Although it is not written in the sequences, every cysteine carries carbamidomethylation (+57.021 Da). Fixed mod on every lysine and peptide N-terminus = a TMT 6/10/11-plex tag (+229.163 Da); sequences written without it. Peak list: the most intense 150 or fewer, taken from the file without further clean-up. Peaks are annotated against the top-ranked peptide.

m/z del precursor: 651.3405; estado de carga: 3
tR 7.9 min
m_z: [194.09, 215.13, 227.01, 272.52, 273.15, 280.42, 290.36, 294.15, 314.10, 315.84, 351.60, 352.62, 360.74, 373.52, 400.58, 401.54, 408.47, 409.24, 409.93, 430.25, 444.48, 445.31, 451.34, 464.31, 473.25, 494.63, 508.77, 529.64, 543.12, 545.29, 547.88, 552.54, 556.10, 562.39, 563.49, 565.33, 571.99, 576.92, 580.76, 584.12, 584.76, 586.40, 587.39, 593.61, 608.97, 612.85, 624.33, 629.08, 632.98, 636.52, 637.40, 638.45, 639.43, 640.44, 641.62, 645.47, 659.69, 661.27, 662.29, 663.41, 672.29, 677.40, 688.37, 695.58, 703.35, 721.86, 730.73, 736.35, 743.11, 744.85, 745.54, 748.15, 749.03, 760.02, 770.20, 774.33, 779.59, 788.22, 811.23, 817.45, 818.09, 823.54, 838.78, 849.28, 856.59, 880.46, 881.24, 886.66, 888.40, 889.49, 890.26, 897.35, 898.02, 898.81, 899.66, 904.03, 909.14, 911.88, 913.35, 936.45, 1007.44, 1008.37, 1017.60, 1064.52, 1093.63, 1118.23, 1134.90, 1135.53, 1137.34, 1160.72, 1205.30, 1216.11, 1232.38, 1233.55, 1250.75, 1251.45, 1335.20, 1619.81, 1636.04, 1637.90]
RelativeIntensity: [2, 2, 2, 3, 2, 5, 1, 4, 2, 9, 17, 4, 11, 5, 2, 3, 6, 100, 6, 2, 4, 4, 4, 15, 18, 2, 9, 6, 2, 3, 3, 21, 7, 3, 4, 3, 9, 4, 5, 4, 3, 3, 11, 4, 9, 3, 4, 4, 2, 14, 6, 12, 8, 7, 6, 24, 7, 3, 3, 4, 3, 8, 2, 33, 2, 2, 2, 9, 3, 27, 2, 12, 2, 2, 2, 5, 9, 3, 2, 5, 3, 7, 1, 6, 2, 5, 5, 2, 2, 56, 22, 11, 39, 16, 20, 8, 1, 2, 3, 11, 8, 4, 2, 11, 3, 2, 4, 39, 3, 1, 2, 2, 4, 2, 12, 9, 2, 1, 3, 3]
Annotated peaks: 464.31 y4, 563.49 y5 +V, 677.40 y6 +N, 748.15 y7 +A, 849.28 y8 +T, 936.45 y9 +S, 1007.44 y10 +A, 1064.52 y11 +G, 1135.53 y12 +A, 1250.75 y13 +D, 587.39 b1 +K, 351.60 b2++ +D, 817.45 b3 +D, 409.24 b3++, 473.25 b5++ +AG, 508.77 b6++ +A, 552.54 b7++ +S, 638.45 b9++ +TA, 695.58 b10++ +N, 744.85 b11++ +V, 889.49 b14++ +SSD, 545.29 y5-H2O, 779.59 b12-H2O++, 736.35 b11-H2O++ or b11-NH3++, 645.47 precursor-H2O+++, 749.03 y7 isotope, 1008.37 y10 isotope
Candidate: KDDAGASTANVSSDR
Certainty: almost certain
Alternatives: none close
Modifications: only the fixed ones; Molecular formula: C73[13C]8H136N22[15N]2O31; Intensity explained: 52%; Backbone bonds with an ion: 12 of 14; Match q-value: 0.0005; Protein's organism: Mus musculus

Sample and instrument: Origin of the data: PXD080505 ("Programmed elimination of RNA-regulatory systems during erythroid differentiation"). The study covers Homo sapiens and Mus musculus. Conditions of this sample: material: sorted blood reticulocytes; method: TMT multiplexed, SPS-MS3 with FAIMS; fraction: BPRP fraction 11. The sample was digested using trypsin. Ions fragmented via CID. Expect fragment mass errors of up to 0.5 m/z.